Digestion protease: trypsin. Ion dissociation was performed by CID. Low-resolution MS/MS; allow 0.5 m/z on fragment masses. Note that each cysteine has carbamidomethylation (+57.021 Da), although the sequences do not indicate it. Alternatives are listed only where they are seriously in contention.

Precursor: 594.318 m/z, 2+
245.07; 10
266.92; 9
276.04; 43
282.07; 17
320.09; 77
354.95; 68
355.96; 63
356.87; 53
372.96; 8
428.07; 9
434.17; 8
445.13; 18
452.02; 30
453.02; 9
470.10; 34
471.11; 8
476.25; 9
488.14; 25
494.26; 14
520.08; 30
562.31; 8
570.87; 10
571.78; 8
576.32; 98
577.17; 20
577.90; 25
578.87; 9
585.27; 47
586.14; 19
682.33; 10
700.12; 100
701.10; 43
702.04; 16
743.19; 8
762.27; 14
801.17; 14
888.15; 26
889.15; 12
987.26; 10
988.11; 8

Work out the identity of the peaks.
445.13 (y5), 700.12 (y8), 801.17 (y9), 888.15 (y10), 987.26 (y11), 494.26 (y11^2), 488.14 (b5), 743.19 (b8), 428.07 (y5-NH3), 282.07 (b3-H2O), 470.10 (b5-H2O), 585.27 (prec-H2O^2), 471.11 (b5-H2O isotope), 701.10 (y8 isotope), 889.15 (y10 isotope), 988.11 (y11 isotope)

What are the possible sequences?
VTVSTPSAPGSGK
Estimated confidence: 99%

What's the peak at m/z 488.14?
m/z 488.14, ion b5, the first 5 residues (VTVST), charge 1+.

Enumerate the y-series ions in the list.
y5, y8, y9, y10 and y11.

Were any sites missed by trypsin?
Zero.